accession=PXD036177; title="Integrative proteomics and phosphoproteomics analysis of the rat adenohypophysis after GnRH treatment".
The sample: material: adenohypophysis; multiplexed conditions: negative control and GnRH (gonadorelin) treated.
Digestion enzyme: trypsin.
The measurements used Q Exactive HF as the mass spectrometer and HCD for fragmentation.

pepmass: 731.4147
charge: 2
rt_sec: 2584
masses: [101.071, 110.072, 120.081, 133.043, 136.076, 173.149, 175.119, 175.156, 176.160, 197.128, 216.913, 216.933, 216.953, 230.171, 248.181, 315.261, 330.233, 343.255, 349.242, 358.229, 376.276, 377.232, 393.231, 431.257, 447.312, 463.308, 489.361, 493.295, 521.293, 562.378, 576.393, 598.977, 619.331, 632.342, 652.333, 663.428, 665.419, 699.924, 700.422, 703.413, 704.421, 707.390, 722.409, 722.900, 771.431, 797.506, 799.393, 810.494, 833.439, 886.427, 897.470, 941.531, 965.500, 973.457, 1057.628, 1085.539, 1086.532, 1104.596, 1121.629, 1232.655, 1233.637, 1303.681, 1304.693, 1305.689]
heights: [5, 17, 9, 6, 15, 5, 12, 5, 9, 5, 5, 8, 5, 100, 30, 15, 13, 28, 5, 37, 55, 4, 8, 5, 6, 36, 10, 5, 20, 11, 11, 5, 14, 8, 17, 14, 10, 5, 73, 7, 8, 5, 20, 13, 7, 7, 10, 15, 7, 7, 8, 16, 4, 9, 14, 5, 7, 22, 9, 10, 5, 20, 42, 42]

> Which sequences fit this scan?
(tmt)-QYMFSSLK(tmt), probability 99%

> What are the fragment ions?
101.071 imm. Q, 120.081 imm. F, 136.076 imm. Y, 230.171 intact tag, 330.233 a1, 358.229 b1, 376.276 y1, 489.361 y2, 493.295 a2, 521.293 b2, 576.393 y3, 652.333 b3, 663.428 y4, 722.409 precursor-H2O 2+, 722.900 precursor-NH3 2+, 799.393 b4, 810.494 y5, 886.427 b5, 941.531 y6, 973.457 b6, 1104.596 y7

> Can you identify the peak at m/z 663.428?
That peak, m/z 663.428, is y4: the last 4 residues (SSLK), charge 1+.

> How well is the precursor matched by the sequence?
Error +3.1 ppm vs. calculated m/z 731.4124.